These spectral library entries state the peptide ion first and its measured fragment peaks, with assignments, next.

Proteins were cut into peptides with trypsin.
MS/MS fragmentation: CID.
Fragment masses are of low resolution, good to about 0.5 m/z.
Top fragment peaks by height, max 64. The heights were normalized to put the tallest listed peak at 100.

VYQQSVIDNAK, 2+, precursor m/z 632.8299
#1 235.13 -> 18 a2
#2 240.16 -> 4
#3 257.15 -> 9
#4 263.22 -> 14 b2
#5 292.15 -> 7
#6 332.24 -> 12 y3
#7 391.27 -> 23 b3
#8 408.26 -> 10
#9 420.21 -> 5
#10 426.23 -> 10
#11 430.31 -> 3 y4-NH3
#12 447.26 -> 58 y4
#13 448.28 -> 6 y4 13C
#14 484.20 -> 8
#15 484.97 -> 6
#16 492.95 -> 95 y9-H2O++
#17 493.83 -> 6
#18 501.88 -> 100 y9++
#19 519.24 -> 22 b4
#20 520.35 -> 4 b4 13C
#21 525.36 -> 5
#22 543.39 -> 4 y5-NH3
#23 560.35 -> 84 y5
#24 561.37 -> 13 y5 13C
#25 568.27 -> 14
#26 569.46 -> 4
#27 574.65 -> 9
#28 583.41 -> 48 y10++
#29 588.33 -> 9 b5-H2O
#30 589.47 -> 6
#31 601.44 -> 5
#32 606.37 -> 16 b5
#33 610.62 -> 4
#34 614.49 -> 20
#35 615.49 -> 33
#36 616.37 -> 5
#37 623.69 -> 59 precursor-H2O++
#38 624.39 -> 23
#39 659.44 -> 42 y6
#40 660.50 -> 6 y6 13C
#41 687.37 -> 20 b6-H2O
#42 688.44 -> 7
#43 705.44 -> 22 b6
#44 746.49 -> 82 y7
#45 747.44 -> 11 y7 13C
#46 750.45 -> 3
#47 800.49 -> 11 b7-H2O
#48 801.62 -> 5
#49 818.47 -> 23 b7
#50 819.59 -> 5 b7 13C
#51 856.55 -> 14 y8-H2O
#52 857.51 -> 21 y8-NH3
#53 874.56 -> 70 y8
#54 875.53 -> 16 y8 13C
#55 887.53 -> 4
#56 933.59 -> 11 b8
#57 934.63 -> 4 b8 13C
#58 984.62 -> 4 y9-H2O
#59 985.60 -> 17 y9-NH3
#60 986.72 -> 4 y9-NH3 13C
#61 1002.58 -> 57 y9
#62 1003.68 -> 9 y9 13C
#63 1047.50 -> 5 b9
#64 1118.72 -> 8 b10
Probability: 99%

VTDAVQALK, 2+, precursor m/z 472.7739
#1 147.09 -> 2 y1
#2 173.09 -> 8 a2
#3 187.04 -> 2
#4 201.06 -> 16 b2
#5 215.22 -> 3
#6 243.14 -> 3
#7 260.20 -> 2 y2
#8 283.13 -> 3
#9 288.16 -> 3 a3
#10 298.11 -> 4 b3-H2O
#11 316.17 -> 4 b3
#12 331.24 -> 5 y3
#13 359.17 -> 2
#14 369.35 -> 2
#15 378.84 -> 2
#16 387.22 -> 7 b4
#17 397.25 -> 2
#18 423.14 -> 5
#19 426.42 -> 2
#20 429.22 -> 2
#21 441.54 -> 3
#22 442.33 -> 2
#23 443.47 -> 2
#24 445.30 -> 5
#25 446.18 -> 2
#26 450.54 -> 6
#27 451.37 -> 3
#28 454.12 -> 9
#29 455.09 -> 10
#30 456.04 -> 3
#31 458.34 -> 2
#32 459.31 -> 11 y4
#33 460.50 -> 3 y4 13C
#34 462.97 -> 32
#35 463.86 -> 68 precursor-H2O++
#36 486.33 -> 4 b5
#37 498.34 -> 6
#38 499.33 -> 4
#39 535.37 -> 2
#40 555.31 -> 2
#41 558.40 -> 13 y5
#42 585.43 -> 2
#43 601.37 -> 5
#44 614.30 -> 3 b6
#45 627.42 -> 3
#46 628.41 -> 2
#47 629.43 -> 12 y6
#48 633.38 -> 6
#49 634.39 -> 2
#50 668.42 -> 4 b7-NH3
#51 685.47 -> 4 b7
#52 703.41 -> 14
#53 728.48 -> 2
#54 744.45 -> 100 y7
#55 745.44 -> 12 y7 13C
#56 756.46 -> 4
#57 757.43 -> 2
#58 797.48 -> 6
#59 798.47 -> 11 b8
#60 799.47 -> 2 b8 13C
#61 832.45 -> 3
#62 845.51 -> 16 y8
#63 846.52 -> 2 y8 13C
#64 855.48 -> 2
Probability: 99%

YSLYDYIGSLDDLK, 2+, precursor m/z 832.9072
#1 346.22 -> 8 b3-H2O
#2 392.27 -> 5
#3 461.29 -> 4
#4 490.28 -> 9 y4
#5 527.23 -> 6 b4
#6 595.40 -> 4
#7 601.53 -> 5
#8 603.35 -> 8 y5
#9 624.32 -> 13 b5-H2O
#10 642.29 -> 12 b5
#11 690.31 -> 28 y6
#12 707.96 -> 13 y12++
#13 732.17 -> 4
#14 737.40 -> 10
#15 745.29 -> 4
#16 747.37 -> 100 y7
#17 748.29 -> 11 y7 13C
#18 755.44 -> 7
#19 780.01 -> 8
#20 787.45 -> 6 b6-H2O
#21 794.39 -> 6
#22 804.60 -> 5
#23 805.50 -> 10 b6
#24 810.78 -> 5
#25 814.78 -> 6
#26 815.55 -> 9
#27 817.72 -> 4
#28 819.30 -> 8
#29 823.96 -> 8 precursor-H2O++
#30 860.54 -> 36 y8
#31 861.53 -> 11 y8 13C
#32 888.57 -> 5
#33 895.29 -> 5
#34 900.60 -> 10 b7-H2O
#35 917.91 -> 7
#36 918.56 -> 19 b7
#37 919.46 -> 6 b7 13C
#38 920.14 -> 5
#39 933.15 -> 5
#40 938.70 -> 7
#41 953.48 -> 5
#42 955.90 -> 6
#43 974.52 -> 6
#44 975.55 -> 11 b8
#45 983.72 -> 5
#46 995.30 -> 4
#47 996.25 -> 4
#48 1005.40 -> 5
#49 1011.94 -> 4
#50 1023.60 -> 40 y9
#51 1024.64 -> 6 y9 13C
#52 1044.80 -> 4
#53 1045.76 -> 5
#54 1051.93 -> 5
#55 1083.15 -> 5
#56 1091.58 -> 5
#57 1120.69 -> 5 y10-H2O
#58 1138.58 -> 51 y10
#59 1139.60 -> 8 y10 13C
#60 1157.80 -> 4
#61 1301.69 -> 49 y11
#62 1302.74 -> 11 y11 13C
#63 1405.65 -> 5 b12
#64 1414.82 -> 8 y12
Probability: 99%

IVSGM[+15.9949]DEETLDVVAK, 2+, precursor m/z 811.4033
#1 317.21 -> 8 y3
#2 407.17 -> 4
#3 416.33 -> 8 y4
#4 531.42 -> 17 y5
#5 633.47 -> 9 y11++
#6 644.44 -> 13 y6
#7 662.06 -> 5 y12++
#8 664.50 -> 4
#9 665.36 -> 6
#10 673.43 -> 14
#11 678.57 -> 5
#12 682.31 -> 5
#13 683.42 -> 8
#14 695.42 -> 10
#15 696.52 -> 26 y13-H2O++
#16 705.36 -> 100 y13++
#17 713.36 -> 24
#18 714.36 -> 7
#19 730.39 -> 4 b7-H2O
#20 745.48 -> 17 y7
#21 746.22 -> 7
#22 747.61 -> 6
#23 752.87 -> 4
#24 754.80 -> 17 y14++
#25 762.11 -> 6
#26 766.46 -> 4
#27 767.48 -> 6
#28 770.58 -> 14
#29 776.49 -> 5
#30 778.72 -> 7
#31 779.62 -> 31
#32 780.73 -> 10
#33 783.53 -> 6
#34 784.53 -> 5
#35 789.33 -> 10
#36 793.18 -> 70
#37 794.16 -> 28
#38 801.77 -> 22
#39 802.49 -> 18 precursor-H2O++
#40 874.50 -> 23 y8
#41 877.46 -> 7 b8
#42 879.39 -> 6
#43 908.40 -> 18
#44 941.52 -> 6
#45 942.55 -> 5
#46 1003.59 -> 15 y9
#47 1004.74 -> 7 y9 13C
#48 1093.47 -> 6
#49 1118.11 -> 4
#50 1118.71 -> 29 y10
#51 1119.60 -> 5 y10 13C
#52 1192.64 -> 5
#53 1206.62 -> 9 b11
#54 1265.72 -> 7 y11
#55 1287.67 -> 4 b12-H2O
#56 1305.61 -> 8
#57 1306.73 -> 6
#58 1322.69 -> 14 y12
#59 1323.80 -> 5 y12 13C
#60 1345.77 -> 5
#61 1404.69 -> 6 b13
#62 1409.68 -> 54 y13
#63 1410.67 -> 14 y13 13C
#64 1475.71 -> 5 b14
Probability: 99%

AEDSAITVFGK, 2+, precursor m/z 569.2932
#1 201.03 -> 15 b2
#2 204.15 -> 6 y2
#3 316.10 -> 11 b3
#4 351.23 -> 27 y3
#5 373.23 -> 17
#6 403.12 -> 7 b4
#7 405.23 -> 4
#8 450.27 -> 14 y4
#9 456.20 -> 15 b5-H2O
#10 460.39 -> 4
#11 461.37 -> 8
#12 468.53 -> 8
#13 469.29 -> 4
#14 473.41 -> 7
#15 474.22 -> 25 b5
#16 475.39 -> 7 b5 13C
#17 476.43 -> 53
#18 477.24 -> 9
#19 478.43 -> 31
#20 502.27 -> 30
#21 503.31 -> 20
#22 504.31 -> 6
#23 520.45 -> 6
#24 521.36 -> 7
#25 533.52 -> 8
#26 538.70 -> 5
#27 546.26 -> 4
#28 547.25 -> 5
#29 551.27 -> 83 y5
#30 552.32 -> 7 y5 13C
#31 556.96 -> 7
#32 559.56 -> 29
#33 560.36 -> 54 precursor-H2O++
#34 587.30 -> 21 b6
#35 615.30 -> 10
#36 616.36 -> 19
#37 617.33 -> 8
#38 634.44 -> 4
#39 664.41 -> 72 y6
#40 665.47 -> 8 y6 13C
#41 670.37 -> 5 b7-H2O
#42 676.41 -> 12
#43 677.40 -> 5
#44 688.36 -> 9 b7
#45 689.39 -> 6
#46 714.70 -> 5
#47 735.50 -> 27 y7
#48 744.80 -> 4
#49 745.48 -> 4
#50 746.39 -> 4
#51 749.44 -> 12
#52 750.49 -> 7
#53 759.47 -> 6 a8
#54 769.43 -> 14 b8-H2O
#55 787.42 -> 10 b8
#56 822.51 -> 26 y8
#57 916.48 -> 8 b9-H2O
#58 919.54 -> 6 y9-H2O
#59 934.50 -> 12 b9
#60 936.74 -> 7
#61 937.54 -> 100 y9
#62 938.51 -> 10 y9 13C
#63 951.47 -> 20
#64 952.46 -> 9
Probability: 99%